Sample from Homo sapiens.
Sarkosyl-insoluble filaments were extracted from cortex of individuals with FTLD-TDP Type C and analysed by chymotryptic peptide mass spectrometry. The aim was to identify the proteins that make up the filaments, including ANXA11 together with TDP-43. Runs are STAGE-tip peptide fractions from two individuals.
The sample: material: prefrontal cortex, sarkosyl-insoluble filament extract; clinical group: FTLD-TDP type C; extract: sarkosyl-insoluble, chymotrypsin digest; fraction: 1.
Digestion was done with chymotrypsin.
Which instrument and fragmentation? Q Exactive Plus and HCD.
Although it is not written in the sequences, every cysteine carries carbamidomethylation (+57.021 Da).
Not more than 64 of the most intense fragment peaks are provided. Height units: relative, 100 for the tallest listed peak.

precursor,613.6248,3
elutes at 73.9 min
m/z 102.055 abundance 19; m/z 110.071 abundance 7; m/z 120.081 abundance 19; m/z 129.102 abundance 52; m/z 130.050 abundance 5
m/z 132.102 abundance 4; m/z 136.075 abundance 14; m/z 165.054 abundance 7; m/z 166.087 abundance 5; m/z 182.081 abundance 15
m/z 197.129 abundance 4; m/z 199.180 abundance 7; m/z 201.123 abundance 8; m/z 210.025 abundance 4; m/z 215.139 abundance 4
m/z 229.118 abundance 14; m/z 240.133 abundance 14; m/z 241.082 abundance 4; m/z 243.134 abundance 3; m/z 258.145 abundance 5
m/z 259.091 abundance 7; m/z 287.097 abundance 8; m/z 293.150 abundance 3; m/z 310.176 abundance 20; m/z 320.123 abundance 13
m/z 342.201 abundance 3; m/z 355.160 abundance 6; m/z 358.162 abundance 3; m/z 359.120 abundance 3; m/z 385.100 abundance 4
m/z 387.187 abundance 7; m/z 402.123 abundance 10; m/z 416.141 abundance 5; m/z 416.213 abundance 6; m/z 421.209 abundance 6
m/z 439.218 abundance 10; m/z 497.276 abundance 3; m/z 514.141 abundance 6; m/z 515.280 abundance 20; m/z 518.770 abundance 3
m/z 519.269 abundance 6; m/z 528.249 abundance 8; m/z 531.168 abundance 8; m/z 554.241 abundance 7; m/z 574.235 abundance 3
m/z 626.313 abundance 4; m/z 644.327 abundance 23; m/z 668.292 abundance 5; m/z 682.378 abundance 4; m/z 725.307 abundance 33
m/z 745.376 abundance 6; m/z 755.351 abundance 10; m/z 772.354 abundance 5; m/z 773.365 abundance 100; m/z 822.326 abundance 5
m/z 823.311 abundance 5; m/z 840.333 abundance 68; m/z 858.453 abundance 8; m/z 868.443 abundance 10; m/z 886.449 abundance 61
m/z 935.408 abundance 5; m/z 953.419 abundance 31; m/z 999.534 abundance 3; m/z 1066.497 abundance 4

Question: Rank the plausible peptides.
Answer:
  KASEVEEILDGNDEKY	0.99

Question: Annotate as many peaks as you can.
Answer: immonium E at 102.055, immonium Y at 136.075, y1 at 182.081, int(EV-CO) at 201.123, int(EI-CO) at 215.139, int(EV) at 229.118, int(EE-H2O) at 241.082, int(EI) at 243.134, b5²⁺ at 258.145, int(EE) at 259.091, int(DGN) at 287.097, y2-NH3 at 293.150, y2 at 310.176, int(ILD) at 342.201, int(EVE) at 358.162, int(NDE) at 359.120, b7²⁺ at 387.187, int(DGND) at 402.123, int(GNDE) at 416.141, b4 at 416.213, y3-H2O at 421.209, y3 at 439.218, b5-H2O at 497.276, b5 at 515.280, y4 at 554.241, b6-H2O at 626.313, b6 at 644.327, y5 at 668.292, y6 at 725.307, a7 at 745.376, b7-H2O at 755.351, b7 at 773.365, y7-H2O at 822.326, y7-NH3 at 823.311, y7 at 840.333, a8 at 858.453, b8-H2O at 868.443, b8 at 886.449, y8-H2O at 935.408, y8 at 953.419, b9 at 999.534, y9 at 1066.497

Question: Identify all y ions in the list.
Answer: y1, y2, y3, y4, y5, y6, y7, y8 and y9.

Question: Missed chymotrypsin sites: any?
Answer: Missed after L9; count 1.

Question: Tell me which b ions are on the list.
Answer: b4, b5, b6, b7, b8 and b9.

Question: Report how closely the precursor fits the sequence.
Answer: Theoretical m/z = 613.6267, thus error = -3.0 ppm.